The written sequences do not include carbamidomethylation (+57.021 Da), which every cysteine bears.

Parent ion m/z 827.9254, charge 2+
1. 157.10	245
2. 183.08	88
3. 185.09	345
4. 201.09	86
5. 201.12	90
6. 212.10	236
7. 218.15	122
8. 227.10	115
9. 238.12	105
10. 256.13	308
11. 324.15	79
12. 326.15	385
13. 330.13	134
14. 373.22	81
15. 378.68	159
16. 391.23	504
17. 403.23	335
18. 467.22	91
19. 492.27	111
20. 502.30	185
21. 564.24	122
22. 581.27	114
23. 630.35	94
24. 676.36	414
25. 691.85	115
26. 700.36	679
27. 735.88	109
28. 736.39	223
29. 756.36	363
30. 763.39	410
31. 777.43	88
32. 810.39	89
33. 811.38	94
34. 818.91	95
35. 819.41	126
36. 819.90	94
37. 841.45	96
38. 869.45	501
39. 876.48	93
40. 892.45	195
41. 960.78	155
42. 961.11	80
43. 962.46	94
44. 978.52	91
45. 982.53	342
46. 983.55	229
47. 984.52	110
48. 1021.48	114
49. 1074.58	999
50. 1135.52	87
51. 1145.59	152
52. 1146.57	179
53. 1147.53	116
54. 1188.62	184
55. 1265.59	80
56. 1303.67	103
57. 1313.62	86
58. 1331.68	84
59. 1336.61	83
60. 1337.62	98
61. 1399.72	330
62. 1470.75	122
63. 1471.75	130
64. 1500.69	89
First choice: SPAPNNPTLSPSTPFK (prob. 99%)
Modifications: none; Precursor mass error: +0.0 ppm; Matched intensity: 56%; Backbone bonds with an ion: 9 of 15; Precursor neutral mass: 1653.836 Da; Stretches of unproven order: S1-P2, P4-N5, P7-T8, P11-S12, P14-K16
Annotation:
391.23 y3
492.27 y4
676.36 y6
763.39 y7
876.48 y8
1074.58 y10
1188.62 y11
1399.72 y13
700.36 y13^2+
1470.75 y14
735.88 y14^2+
185.09 b2
256.13 b3
467.22 b5
581.27 b6
892.45 b9
691.85 y13-NH3^2+
238.12 b3-H2O
564.24 b6-NH3
962.46 b10-NH3
157.10 a2
818.91 precursor-H2O^2+
819.41 precursor-NH3^2+
201.12 LS internal
212.10 PN internal
326.15 PNN internal
1471.75 y14 iso1

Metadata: Derived from Cricetulus griseus. Experimental condition: strain: CHO-K1 (monoclonal antibody producing); material: cells; medium: SFM-II; treatment: temperature shift to 31 °C. For digestion, trypsin was used. Mass spectrometer Orbitrap Eclipse, fragmentation HCD.